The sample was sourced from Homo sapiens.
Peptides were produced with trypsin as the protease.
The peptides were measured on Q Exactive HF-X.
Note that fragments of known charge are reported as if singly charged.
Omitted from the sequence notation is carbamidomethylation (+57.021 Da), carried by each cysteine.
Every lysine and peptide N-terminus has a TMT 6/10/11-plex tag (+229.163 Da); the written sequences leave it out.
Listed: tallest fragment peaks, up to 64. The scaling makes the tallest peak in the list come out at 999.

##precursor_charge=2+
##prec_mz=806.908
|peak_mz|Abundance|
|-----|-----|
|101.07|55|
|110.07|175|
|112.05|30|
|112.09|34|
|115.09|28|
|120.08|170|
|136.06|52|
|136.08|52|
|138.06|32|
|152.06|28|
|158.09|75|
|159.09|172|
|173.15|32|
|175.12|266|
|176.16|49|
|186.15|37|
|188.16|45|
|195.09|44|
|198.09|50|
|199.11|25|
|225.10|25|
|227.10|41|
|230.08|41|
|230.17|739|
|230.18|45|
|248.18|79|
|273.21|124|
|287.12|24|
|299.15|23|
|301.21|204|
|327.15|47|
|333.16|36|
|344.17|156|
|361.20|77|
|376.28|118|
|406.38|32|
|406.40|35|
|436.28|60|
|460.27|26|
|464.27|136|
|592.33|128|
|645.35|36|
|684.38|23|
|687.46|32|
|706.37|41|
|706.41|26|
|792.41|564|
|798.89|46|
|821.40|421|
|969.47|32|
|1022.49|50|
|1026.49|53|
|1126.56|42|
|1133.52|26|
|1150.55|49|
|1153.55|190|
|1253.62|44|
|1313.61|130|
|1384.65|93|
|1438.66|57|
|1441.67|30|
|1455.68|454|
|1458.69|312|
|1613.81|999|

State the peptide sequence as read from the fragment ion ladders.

The precursor appears at m/z 806.908 with charge 2+; its neutral mass is 1611.801 Da.

y series, reading in from the C-terminus, initial value water plus a proton (19.018):
y1 175.12: +156.10 = R
y2 361.20: +186.08 = W
y3 460.27: +99.07 = V
y5 645.35: +185.08 = a gap that could be A + N, or G + Q
y6 792.41: +147.06 = F
From the final y ion to the full peptide (MH+): 820.40 = an open gap

b series, read from the N-terminus, starting from a proton (1.007):
b1 301.21: +300.20 = A with the terminal +229.16
b2 464.27: +163.06 = Y
b3 592.33: +128.06 = Q
b4 706.37: +114.04 = N
b5 821.40: +115.03 = D
b 1153.55: +332.15 = an open gap
Final b -> MH+ less water: 441.25 = an open gap

Putting the steps together: AYQNDF[185.08]VWR. This is not a full sequence.

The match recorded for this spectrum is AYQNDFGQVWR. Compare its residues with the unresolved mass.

GQ accounts for the 185.08 gap (calc. 185.080).
Its calculated mass is 1611.800 Da, and the precursor gives 1611.801.

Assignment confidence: 0.99
Labelled peaks: 175.12 (y1+) | 361.20 (y2+) | 460.27 (y3+) | 645.35 (y5+) | 792.41 (y6+) | 301.21 (b1+) | 464.27 (b2+) | 592.33 (b3+) | 706.37 (b4+) | 821.40 (b5+) | 1153.55 (b8+) | 158.09 (y1-NH3+) | 344.17 (y2-NH3+) | 273.21 (a1+) | 436.28 (a2+) | 333.16 (internal FGQ) | 101.07 (Imm-Q) | 112.09 (Imm-R-NH3) | 120.08 (Imm-F) | 136.08 (Imm-Y) | 159.09 (Imm-W) | 230.17 (cleaved tag)